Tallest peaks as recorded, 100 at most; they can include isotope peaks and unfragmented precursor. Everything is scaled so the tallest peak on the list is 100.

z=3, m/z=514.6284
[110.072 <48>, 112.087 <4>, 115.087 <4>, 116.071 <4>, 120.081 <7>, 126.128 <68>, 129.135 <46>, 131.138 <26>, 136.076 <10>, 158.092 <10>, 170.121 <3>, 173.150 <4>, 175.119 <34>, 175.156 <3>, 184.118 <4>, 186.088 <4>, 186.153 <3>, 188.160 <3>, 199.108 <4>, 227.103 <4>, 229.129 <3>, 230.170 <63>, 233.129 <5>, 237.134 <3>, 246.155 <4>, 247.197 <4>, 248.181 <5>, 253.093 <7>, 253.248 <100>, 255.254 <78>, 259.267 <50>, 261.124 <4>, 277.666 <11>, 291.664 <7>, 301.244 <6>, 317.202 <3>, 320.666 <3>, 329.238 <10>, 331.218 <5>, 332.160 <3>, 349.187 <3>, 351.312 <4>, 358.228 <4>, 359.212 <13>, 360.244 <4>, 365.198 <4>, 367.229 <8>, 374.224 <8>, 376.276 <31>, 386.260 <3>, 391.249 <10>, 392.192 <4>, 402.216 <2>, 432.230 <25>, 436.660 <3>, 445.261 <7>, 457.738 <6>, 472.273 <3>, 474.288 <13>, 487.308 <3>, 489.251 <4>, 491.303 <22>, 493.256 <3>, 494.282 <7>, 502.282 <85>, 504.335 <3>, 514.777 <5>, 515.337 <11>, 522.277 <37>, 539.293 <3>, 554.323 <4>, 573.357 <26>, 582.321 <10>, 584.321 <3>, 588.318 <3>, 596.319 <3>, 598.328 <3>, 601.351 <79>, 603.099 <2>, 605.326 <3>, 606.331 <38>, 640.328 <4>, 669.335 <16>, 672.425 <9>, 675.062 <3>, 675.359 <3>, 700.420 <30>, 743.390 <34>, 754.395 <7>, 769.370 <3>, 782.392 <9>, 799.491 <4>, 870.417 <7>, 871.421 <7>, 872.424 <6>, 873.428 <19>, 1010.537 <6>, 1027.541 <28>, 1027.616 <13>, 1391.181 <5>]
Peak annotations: b(3) (502.28) | b(4) (601.35) | reporter ion (126.13) | tag ion (230.17) | immonium H (110.07) | reporter ion (129.14) | y(3) (606.33) | y(4) (743.39) | y(1) (376.28) | b(5) (700.42) | reporter ion (131.14) | a(4) (573.36) | y(2) (491.30) | a(3) (474.29) | a(5) (672.43) | b(2) (374.22) | b(6) (799.49) | y(2)++ (246.16) | b(4)-NH3 (584.32) | y(3)-H2O (588.32)
Suggested sequence: (tmt)-GSQVVVHDDK(tmt)
Est. probability: 99%
Mods: a TMT 6/10/11-plex tag on the N-terminus and a TMT 6/10/11-plex tag on K10 | Formula: C61[13C]8H114N16[15N]2O21 | Theoretical neutral mass: 1540.8615 Da | Explained intensity: 46% | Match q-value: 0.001 | Precursor neutral mass: 1540.863 Da | Residues the ladder does not order: G1-S2

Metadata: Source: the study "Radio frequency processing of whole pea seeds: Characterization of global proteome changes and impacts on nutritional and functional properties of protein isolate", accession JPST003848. Derived from Lathyrus oleraceus subsp. oleraceus. The sample: material: seed protein isolate. enzyme=trypsin. The peptides were measured on Q Exactive.